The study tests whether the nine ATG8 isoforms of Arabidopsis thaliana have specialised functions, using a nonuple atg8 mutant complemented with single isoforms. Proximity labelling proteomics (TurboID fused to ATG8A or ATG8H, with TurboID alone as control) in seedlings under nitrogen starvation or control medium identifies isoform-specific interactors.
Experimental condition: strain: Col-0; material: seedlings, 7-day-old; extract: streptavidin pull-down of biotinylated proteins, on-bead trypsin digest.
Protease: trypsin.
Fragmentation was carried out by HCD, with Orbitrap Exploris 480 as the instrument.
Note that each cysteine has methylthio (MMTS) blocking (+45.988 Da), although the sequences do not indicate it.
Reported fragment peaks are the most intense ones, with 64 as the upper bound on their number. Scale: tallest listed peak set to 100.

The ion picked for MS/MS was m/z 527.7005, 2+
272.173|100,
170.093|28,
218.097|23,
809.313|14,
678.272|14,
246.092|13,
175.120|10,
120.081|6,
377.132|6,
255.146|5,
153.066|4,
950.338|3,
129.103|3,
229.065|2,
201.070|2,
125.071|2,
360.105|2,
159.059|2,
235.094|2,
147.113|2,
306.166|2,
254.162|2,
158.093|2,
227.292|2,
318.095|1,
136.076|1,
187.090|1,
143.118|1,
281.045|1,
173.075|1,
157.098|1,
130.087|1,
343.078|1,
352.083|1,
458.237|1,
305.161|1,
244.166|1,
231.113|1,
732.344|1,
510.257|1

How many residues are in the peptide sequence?
It has 9 residues.

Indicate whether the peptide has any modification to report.
No, there is none to report.

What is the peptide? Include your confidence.
- NMMCAADPR (prob. 0.99)

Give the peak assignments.
175.120 is y1, 272.173 is y2, 458.237 is y4, 678.272 is y6, 809.313 is y7, 246.092 is b2, 377.132 is b3, 158.093 is y1-NH3, 254.162 is y2-H2O, 255.146 is y2-NH3, 229.065 is b2-NH3, 360.105 is b3-NH3, 218.097 is a2, 281.045 is int. MC, 352.083 is int. MCA

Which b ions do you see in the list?
b2 and b3.

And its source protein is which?
Tubulin beta-4 chain (TUBB4, P24636), residues 298 to 306 (shared; other genes: 14).

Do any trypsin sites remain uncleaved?
None present.